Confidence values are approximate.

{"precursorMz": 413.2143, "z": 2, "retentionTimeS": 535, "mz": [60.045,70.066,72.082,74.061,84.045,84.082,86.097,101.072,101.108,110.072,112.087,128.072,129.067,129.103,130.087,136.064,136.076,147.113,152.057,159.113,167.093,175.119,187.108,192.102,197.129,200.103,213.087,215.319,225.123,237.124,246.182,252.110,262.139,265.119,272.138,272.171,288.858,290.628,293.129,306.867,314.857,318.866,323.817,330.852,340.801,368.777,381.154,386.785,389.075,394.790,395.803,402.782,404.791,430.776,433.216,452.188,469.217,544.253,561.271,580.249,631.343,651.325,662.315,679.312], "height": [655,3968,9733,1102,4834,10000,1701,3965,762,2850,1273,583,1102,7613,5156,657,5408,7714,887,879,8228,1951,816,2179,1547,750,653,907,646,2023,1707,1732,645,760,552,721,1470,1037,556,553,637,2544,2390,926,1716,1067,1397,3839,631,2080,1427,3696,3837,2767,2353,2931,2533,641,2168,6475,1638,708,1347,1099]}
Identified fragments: 147.113 [y1]; 246.182 [y2]; 631.343 [y6]; 252.110 [b2]; 381.154 [b3]; 452.188 [b4]; 580.249 [b5]; 290.628 [b5++]; 679.312 [b6]; 129.103 [y1-H2O]; 130.087 [y1-NH3]; 167.093 [a1]; 651.325 [a6]; 72.082 [Imm-V]; 84.045 [Imm-E-H2O]; 84.082 [Imm-K-NH3]; 101.072 [Imm-Q]; 101.108 [Imm-K]; 110.072 [Imm-H]
Shortlist:
- H[+57.0215]GEAQVK	0.75
- [+57.0215]-HGEAQVK	0.15
Same sequence; the site is what is uncertain.
Measured neutral mass: 824.414 Da

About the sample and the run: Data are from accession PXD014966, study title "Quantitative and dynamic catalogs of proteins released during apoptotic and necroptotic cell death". Taxon: Homo sapiens. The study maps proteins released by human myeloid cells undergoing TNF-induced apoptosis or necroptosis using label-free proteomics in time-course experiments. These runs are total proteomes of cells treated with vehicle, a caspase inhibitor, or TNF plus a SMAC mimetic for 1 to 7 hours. Recorded for this sample: time: 7 h; method: label-free. Proteolysis: trypsin. The technique used to fragment the peptides was HCD.